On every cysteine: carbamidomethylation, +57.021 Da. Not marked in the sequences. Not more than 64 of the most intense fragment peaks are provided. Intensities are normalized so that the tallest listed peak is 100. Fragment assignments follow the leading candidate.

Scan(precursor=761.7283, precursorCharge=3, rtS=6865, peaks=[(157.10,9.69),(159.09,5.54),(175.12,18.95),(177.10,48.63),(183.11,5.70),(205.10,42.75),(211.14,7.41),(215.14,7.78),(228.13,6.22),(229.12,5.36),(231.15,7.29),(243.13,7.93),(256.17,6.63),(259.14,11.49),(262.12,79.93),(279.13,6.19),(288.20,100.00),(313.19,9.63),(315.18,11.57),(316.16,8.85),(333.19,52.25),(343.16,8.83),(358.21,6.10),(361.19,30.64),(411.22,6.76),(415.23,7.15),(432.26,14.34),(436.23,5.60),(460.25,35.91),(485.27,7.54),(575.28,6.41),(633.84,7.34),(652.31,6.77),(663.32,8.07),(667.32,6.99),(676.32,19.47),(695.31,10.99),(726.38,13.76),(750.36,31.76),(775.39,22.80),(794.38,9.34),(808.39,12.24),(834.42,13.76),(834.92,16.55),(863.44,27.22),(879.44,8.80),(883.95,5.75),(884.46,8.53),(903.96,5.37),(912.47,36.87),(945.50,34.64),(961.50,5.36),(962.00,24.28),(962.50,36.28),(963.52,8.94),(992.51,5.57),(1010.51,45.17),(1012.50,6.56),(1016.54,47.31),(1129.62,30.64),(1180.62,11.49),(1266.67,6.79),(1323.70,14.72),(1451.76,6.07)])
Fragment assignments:
m/z 175.12: y1 +R
m/z 288.20: y2 +L
m/z 575.28: y5 +DGD
m/z 676.32: y6 +T
m/z 775.39: y7 +V
m/z 945.50: y9 +GI
m/z 1016.54: y10 +A
m/z 1129.62: y11 +L
m/z 1266.67: y12 +H
m/z 633.84: y12²⁺
m/z 1323.70: y13 +G
m/z 1451.76: y15 +GA
m/z 726.38: y15²⁺
m/z 834.42: y17²⁺ +TD
m/z 883.95: y18²⁺ +V
m/z 962.00: y20²⁺ +VG
m/z 205.10: b2 +GF
m/z 262.12: b3 +G
m/z 361.19: b4 +V
m/z 460.25: b5 +V
m/z 912.47: b20²⁺
m/z 279.13: y5-H2O²⁺
m/z 436.23: y8-NH3²⁺
m/z 903.96: y19-NH3²⁺
m/z 177.10: a2
m/z 333.19: a4
m/z 432.26: a5
m/z 157.10: int GV
m/z 229.12: int DL
m/z 256.17: int GVV
m/z 313.19: int GVVG
m/z 834.92: y17²⁺ isotope
m/z 884.46: y18²⁺ isotope
m/z 962.50: y20²⁺ isotope
Best hit: GFGVVGVTDGAGHLAGIVTDGDLR, 99%
Chemical formula: C99H159N29O33
Calculated mass: 2282.1655 Da
Error: -1.1 ppm
Matched intensity: 72%
Bonds covered: 18 of 23
Precursor neutral mass: 2282.163 Da

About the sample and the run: Species listed for the study: Alteromonas macleodii and Ruegeria pomeroyi DSS-3. Sample conditions: strain: DSS-3; material: cells; medium: acetate. The protein sample was treated with trypsin for digestion. The instrument in this experiment was Orbitrap Fusion.